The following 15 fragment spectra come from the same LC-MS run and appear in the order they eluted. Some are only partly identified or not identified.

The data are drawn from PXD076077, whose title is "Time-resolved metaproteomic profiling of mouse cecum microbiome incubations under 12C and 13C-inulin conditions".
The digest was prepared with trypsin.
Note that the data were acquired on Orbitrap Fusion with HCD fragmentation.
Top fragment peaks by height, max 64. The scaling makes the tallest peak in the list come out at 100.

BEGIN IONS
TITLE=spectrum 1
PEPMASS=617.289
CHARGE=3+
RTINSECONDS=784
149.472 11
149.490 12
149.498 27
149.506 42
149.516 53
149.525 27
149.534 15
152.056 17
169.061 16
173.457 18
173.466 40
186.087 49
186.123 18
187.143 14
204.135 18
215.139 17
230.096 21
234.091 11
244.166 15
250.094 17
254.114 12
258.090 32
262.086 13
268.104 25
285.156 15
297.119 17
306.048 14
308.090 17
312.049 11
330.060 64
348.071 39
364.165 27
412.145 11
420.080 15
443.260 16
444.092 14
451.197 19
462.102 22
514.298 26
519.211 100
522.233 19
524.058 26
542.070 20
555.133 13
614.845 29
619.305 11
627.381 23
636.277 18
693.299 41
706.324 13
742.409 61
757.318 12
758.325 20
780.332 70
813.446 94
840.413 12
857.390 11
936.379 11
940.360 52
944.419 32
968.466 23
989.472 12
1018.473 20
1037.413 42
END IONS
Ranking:
- KTNVAIDAPC[Carbamidomethyl]SGNASC[Carbamidomethyl]GK: firm, 99%
Explained intensity: 40%
Fragment annotation:
186.123: y2-H2O
204.135: y2
285.156: internal-NVA
364.165: y3
443.260: b4
451.197: y4
514.298: b5
519.211: y10 2+
522.233: y5
627.381: b6
636.277: y6
693.299: y7
742.409: b7
780.332: y8
813.446: b8
940.360: y9
1037.413: y10

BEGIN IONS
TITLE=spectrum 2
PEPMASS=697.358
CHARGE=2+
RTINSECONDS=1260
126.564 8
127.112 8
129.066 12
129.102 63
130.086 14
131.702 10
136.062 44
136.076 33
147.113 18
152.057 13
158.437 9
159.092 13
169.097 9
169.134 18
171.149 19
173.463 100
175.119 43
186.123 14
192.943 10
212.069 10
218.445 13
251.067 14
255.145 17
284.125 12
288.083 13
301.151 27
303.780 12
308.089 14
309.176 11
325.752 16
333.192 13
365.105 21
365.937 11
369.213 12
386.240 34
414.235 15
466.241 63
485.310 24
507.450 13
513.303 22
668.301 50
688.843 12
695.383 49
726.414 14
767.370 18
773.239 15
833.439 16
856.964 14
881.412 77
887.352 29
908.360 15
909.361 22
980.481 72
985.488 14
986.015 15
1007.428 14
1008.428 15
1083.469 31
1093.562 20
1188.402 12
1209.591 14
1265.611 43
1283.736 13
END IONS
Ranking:
- KGDIVNVSDGYAR: firm, 99%
Explained intensity: 43%
Fragment annotation:
136.076: imm(Y)
169.097: b2-NH3
175.119: y1
186.123: b2
284.125: b3-NH3
301.151: b3
386.240: a4
414.235: b4
466.241: y4
485.310: a5
513.303: b5
668.301: y6
688.843: precursor-NH3 2+
726.414: b7
767.370: y7
881.412: y8
980.481: y9
985.488: b10
1093.562: y10
1265.611: y12

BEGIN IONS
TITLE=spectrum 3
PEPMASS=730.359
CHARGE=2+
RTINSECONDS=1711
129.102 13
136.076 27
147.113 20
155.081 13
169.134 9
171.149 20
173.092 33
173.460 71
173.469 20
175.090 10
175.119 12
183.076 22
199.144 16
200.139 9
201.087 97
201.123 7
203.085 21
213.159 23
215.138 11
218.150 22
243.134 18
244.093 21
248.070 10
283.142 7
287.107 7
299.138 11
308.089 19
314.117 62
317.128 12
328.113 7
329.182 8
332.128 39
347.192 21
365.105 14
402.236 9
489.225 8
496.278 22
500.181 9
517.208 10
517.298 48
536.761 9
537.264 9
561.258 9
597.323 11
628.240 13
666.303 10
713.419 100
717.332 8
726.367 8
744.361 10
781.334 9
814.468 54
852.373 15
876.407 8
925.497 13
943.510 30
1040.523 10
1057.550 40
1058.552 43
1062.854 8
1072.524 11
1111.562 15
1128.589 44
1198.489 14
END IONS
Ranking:
- EAMANETPVGLEAK: firm, 99%
Explained intensity: 67%
Fragment annotation:
129.102: y1-H2O
147.113: y1
173.092: a2
175.090: internal-AM-CO
183.076: b2-H2O
200.139: y2-H2O
201.087: b2
201.123: y2-NH3
203.085: internal-AM
215.138: internal-LE-CO
218.150: y2
243.134: internal-LE
244.093: internal-NE
314.117: b3-H2O
317.128: internal-MAN
329.182: y3-H2O
332.128: b3
347.192: y3
496.278: internal-PVGLE
500.181: b5-NH3
517.208: b5
517.298: y5
628.240: b6-H2O
713.419: y7
814.468: y8
925.497: y9-H2O
943.510: y9
1040.523: y10-NH3
1057.550: y10
1058.552: y10 iso1
1111.562: y11-NH3
1128.589: y11

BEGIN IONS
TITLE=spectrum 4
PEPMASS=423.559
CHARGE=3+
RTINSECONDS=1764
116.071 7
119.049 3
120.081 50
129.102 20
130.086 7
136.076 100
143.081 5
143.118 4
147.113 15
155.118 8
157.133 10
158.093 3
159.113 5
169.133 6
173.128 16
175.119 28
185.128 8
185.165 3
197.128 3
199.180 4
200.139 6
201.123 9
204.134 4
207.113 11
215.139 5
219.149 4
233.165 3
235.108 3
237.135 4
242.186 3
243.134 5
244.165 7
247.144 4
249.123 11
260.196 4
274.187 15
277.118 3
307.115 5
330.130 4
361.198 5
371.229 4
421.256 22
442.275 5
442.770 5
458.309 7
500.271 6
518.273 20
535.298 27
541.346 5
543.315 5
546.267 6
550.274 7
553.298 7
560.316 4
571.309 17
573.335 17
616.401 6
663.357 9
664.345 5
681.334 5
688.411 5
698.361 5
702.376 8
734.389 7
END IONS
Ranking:
- KLEEAYNFVR: firm, 99%
Explained intensity: 55%
Fragment annotation:
120.081: imm(F)
136.076: imm(Y)
158.093: y1-NH3
175.119: y1
207.113: internal-AY-CO
215.139: internal-LE-CO
219.149: internal-FV-CO
235.108: internal-AY
242.186: b2
243.134: internal-LE
247.144: internal-FV
274.187: y2
330.130: internal-EEA
371.229: b3
421.256: y3
500.271: b4
518.273: y4-NH3
535.298: y4
543.315: a5
553.298: b5-H2O
571.309: b5
681.334: y5-NH3
698.361: y5

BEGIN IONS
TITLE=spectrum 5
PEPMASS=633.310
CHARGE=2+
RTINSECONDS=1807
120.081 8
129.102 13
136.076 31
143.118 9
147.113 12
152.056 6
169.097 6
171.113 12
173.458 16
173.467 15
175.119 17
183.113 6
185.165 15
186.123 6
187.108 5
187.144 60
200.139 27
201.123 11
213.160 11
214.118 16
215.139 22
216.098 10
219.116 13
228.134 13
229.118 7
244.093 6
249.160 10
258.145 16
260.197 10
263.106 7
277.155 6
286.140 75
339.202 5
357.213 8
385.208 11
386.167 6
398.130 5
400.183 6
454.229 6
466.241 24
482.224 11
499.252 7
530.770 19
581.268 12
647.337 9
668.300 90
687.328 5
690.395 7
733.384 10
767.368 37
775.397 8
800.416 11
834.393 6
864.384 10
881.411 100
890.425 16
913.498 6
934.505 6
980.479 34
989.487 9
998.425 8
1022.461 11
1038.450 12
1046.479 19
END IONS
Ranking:
- GDIVNVSDGYAR: firm, 99%
Explained intensity: 54%
Fragment annotation:
136.076: imm(Y)
169.097: internal-VS-H2O
175.119: y1
185.165: internal-IV-CO
186.123: internal-VN-CO
187.108: internal-VS
201.123: internal-DI-CO
213.160: internal-IV
214.118: internal-VN
229.118: internal-DI
258.145: a3
286.140: b3
357.213: a4
385.208: b4
466.241: y4
482.224: b5-NH3
499.252: b5
581.268: y5
668.300: y6
767.368: y7
864.384: y8-NH3
881.411: y8
980.479: y9

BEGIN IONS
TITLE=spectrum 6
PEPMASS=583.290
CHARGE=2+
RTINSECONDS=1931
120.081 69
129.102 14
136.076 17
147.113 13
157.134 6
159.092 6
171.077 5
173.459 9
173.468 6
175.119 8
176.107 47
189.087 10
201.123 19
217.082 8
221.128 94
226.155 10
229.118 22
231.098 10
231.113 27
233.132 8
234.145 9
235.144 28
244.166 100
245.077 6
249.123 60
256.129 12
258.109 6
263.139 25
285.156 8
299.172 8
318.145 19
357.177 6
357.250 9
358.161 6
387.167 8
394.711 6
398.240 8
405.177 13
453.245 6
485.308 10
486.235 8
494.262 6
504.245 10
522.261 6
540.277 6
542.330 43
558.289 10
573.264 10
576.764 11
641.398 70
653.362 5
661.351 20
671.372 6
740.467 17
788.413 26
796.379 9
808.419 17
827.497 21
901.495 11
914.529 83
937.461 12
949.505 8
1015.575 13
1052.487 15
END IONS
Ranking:
- LDEFGEQLSK: good, 90%
Explained intensity: 18%
Fragment annotation:
120.081: imm(F)
129.102: y1-H2O
147.113: y1
201.123: a2
229.118: b2
234.145: y2
358.161: b3
661.351: y6
808.419: y7
937.461: y8
1052.487: y9

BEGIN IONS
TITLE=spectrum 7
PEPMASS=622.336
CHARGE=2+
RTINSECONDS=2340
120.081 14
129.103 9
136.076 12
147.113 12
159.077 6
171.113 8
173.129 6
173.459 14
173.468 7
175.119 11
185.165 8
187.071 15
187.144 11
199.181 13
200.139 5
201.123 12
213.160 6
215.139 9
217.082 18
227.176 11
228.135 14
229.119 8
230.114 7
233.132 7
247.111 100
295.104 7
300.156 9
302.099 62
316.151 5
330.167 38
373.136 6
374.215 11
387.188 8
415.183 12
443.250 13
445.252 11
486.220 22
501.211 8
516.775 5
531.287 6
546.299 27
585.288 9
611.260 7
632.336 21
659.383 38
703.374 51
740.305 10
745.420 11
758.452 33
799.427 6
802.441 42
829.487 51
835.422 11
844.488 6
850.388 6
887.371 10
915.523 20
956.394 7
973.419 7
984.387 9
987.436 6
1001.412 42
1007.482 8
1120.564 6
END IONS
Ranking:
- DADIAVITAGAAR: firm, 99%
Explained intensity: 33%
Fragment annotation:
159.077: a2
175.119: y1
187.071: b2
230.114: internal-TAG
300.156: internal-ADI
302.099: b3
374.215: y4
387.188: a4
415.183: b4
445.252: y5
486.220: b5
546.299: y6
585.288: b6
659.383: y7
758.452: y8
799.427: b8
829.487: y9

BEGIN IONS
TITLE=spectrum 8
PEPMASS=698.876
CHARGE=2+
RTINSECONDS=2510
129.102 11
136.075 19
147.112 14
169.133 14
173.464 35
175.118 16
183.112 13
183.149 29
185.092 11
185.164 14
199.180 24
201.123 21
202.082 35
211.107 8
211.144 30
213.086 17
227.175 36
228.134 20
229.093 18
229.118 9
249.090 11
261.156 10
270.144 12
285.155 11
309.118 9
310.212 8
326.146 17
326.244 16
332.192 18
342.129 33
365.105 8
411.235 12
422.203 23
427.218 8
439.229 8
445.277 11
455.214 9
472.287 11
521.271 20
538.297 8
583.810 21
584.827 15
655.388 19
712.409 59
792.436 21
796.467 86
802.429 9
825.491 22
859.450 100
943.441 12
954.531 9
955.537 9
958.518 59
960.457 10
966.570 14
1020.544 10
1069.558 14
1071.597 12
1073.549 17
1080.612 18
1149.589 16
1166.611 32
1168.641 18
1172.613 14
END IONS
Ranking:
- GGNPLVGEVEIGGAK: firm, 99%
Explained intensity: 32%
Fragment annotation:
129.102: y1-H2O
147.112: y1
201.123: y2-NH3
228.134: internal-IGG
229.093: b3
309.118: b4-NH3
310.212: internal-PLV
326.146: b4
332.192: y4
411.235: a5
422.203: b5-NH3
439.229: b5
445.277: y5
521.271: b6-NH3
538.297: b6
584.827: y12 2+
802.429: y8
859.450: y9
958.518: y10
1071.597: y11

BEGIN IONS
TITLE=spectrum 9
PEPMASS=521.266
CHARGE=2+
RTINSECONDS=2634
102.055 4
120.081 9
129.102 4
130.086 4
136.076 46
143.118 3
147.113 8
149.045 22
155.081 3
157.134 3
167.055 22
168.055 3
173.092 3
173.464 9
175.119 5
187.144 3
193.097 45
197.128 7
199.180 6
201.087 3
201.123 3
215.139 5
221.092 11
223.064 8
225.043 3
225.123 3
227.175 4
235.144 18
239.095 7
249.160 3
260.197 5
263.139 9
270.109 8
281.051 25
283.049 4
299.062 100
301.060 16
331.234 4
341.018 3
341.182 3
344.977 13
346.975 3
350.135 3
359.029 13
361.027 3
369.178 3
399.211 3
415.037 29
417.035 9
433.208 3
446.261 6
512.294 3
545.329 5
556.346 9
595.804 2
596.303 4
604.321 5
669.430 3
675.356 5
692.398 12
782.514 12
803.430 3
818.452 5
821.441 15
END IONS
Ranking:
- GYEFVDAIK: firm, 99%
Explained intensity: 30%
Fragment annotation:
102.055: imm(E)
120.081: imm(F)
129.102: y1-H2O
130.086: y1-NH3
136.076: imm(Y)
147.113: y1
193.097: a2
221.092: b2
260.197: y2
331.234: y3
350.135: b3
433.208: internal-FVDA
446.261: y4
545.329: y5
692.398: y6
803.430: y7-H2O
821.441: y7

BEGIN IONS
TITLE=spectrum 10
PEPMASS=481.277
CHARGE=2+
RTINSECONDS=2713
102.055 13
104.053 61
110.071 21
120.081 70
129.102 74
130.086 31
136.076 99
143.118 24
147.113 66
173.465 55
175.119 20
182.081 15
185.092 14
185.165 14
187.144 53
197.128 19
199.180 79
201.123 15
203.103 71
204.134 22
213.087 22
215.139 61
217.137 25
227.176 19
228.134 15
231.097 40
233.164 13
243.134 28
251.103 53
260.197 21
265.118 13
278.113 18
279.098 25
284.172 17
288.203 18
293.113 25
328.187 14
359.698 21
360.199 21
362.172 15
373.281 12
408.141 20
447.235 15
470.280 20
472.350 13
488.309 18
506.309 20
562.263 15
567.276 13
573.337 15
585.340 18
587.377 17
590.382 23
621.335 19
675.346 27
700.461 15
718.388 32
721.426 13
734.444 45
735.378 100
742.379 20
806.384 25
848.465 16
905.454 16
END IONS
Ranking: no reliable match

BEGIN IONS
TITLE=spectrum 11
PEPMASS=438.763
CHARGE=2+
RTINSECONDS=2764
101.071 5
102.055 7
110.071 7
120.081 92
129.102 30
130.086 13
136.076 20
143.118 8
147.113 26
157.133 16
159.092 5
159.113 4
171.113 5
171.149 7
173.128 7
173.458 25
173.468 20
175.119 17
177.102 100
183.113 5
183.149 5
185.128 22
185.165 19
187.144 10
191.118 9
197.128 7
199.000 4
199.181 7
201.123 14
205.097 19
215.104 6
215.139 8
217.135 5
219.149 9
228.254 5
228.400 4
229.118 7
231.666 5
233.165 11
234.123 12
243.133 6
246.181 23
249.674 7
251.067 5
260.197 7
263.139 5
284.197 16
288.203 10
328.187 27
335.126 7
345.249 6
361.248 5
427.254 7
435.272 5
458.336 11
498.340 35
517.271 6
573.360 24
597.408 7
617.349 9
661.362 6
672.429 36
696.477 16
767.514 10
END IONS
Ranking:
- GFVDLVVK: good, 95%
Explained intensity: 46%
Fragment annotation:
120.081: imm(F)
129.102: y1-H2O
130.086: y1-NH3
147.113: y1
177.102: a2
205.097: b2
246.181: y2
328.187: internal-VDL
345.249: y3
427.254: internal-VDLV
458.336: y4
573.360: y5
672.429: y6

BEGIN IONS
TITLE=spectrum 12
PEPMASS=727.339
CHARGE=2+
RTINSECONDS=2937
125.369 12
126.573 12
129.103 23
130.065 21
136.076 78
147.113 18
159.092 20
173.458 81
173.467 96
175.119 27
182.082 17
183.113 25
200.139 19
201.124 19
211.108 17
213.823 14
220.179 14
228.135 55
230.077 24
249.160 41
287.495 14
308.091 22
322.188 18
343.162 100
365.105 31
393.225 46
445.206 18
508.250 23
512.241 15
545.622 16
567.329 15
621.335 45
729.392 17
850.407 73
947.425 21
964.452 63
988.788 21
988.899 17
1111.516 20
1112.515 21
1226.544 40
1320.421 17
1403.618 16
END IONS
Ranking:
- LNDFNGGDIDAFR: firm, 99%
Explained intensity: 46%
Fragment annotation:
175.119: y1
200.139: a2
211.108: b2-NH3
228.135: b2
230.077: internal-ND
322.188: y2
343.162: b3
393.225: y3
508.250: y4
621.335: y5
850.407: y8
947.425: y9-NH3
964.452: y9
1111.516: y10
1112.515: y10 iso1
1226.544: y11

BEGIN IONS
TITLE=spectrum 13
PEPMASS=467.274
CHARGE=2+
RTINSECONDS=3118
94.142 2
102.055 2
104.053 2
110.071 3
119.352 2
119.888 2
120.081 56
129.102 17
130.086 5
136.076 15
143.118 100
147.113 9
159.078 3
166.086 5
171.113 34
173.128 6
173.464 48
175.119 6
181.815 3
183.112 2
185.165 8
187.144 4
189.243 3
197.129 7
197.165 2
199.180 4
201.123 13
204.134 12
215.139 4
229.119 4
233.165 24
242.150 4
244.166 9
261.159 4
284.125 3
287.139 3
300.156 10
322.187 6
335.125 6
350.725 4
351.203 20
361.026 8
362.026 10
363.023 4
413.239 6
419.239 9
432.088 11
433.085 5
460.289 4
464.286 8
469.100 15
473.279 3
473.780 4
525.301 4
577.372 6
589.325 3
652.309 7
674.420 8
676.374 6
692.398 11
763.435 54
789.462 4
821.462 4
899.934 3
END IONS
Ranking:
- AVADLLFGK: firm, 98%
Explained intensity: 59%
Fragment annotation:
120.081: imm(F)
129.102: y1-H2O
130.086: y1-NH3
143.118: a2
147.113: y1
171.113: b2
201.123: internal-DL-CO
204.134: y2
229.119: internal-DL
233.165: internal-LF-CO
242.150: b3
261.159: internal-LF
300.156: internal-ADL
351.203: y3
413.239: internal-ADLL
464.286: y4
577.372: y5
692.398: y6
763.435: y7

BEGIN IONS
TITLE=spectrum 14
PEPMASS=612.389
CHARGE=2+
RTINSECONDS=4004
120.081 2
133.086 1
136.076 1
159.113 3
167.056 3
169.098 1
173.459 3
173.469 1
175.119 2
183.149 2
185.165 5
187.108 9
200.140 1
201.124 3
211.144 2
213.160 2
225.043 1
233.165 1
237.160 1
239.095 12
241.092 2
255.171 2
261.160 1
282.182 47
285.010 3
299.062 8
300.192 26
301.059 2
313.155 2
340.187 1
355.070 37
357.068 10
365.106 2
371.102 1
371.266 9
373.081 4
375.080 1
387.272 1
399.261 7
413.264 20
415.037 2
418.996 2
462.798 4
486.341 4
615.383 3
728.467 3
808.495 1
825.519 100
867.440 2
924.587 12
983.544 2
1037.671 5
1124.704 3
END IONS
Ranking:
- VSIVPLEVIVR: firm, 99%
Explained intensity: 71%
Fragment annotation:
159.113: a2
169.098: b2-H2O
175.119: y1
183.149: internal-PL-CO
185.165: internal-IV-CO
187.108: b2
201.124: internal-SI
211.144: internal-PL
213.160: internal-IV
282.182: b3-H2O
300.192: b3
340.187: internal-PLE
371.266: a4
387.272: y3
399.261: b4
413.264: y7 2+
462.798: y8 2+
486.341: y4
615.383: y5
728.467: y6
808.495: y7-NH3
825.519: y7
924.587: y8
1037.671: y9
1124.704: y10

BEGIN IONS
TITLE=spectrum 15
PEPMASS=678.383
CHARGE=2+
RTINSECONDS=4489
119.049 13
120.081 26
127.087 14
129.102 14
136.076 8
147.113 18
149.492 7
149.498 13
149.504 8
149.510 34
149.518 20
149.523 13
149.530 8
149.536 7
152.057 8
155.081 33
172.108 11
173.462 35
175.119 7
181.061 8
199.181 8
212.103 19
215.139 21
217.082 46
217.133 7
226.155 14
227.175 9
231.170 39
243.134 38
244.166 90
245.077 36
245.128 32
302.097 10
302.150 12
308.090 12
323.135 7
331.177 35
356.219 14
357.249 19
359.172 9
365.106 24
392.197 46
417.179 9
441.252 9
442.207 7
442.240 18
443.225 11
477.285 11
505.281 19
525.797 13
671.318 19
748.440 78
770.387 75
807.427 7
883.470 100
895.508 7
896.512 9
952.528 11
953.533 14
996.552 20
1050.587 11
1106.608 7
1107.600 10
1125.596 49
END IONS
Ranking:
- KGDAAPMVIIELV: good, 90%
Explained intensity: 26%
Fragment annotation:
231.170: y2
356.219: internal-IIE
441.252: internal-PMVI
442.240: b9 2+
443.225: b5
671.318: b7
770.387: b8
883.470: b9
996.552: b10
1125.596: b11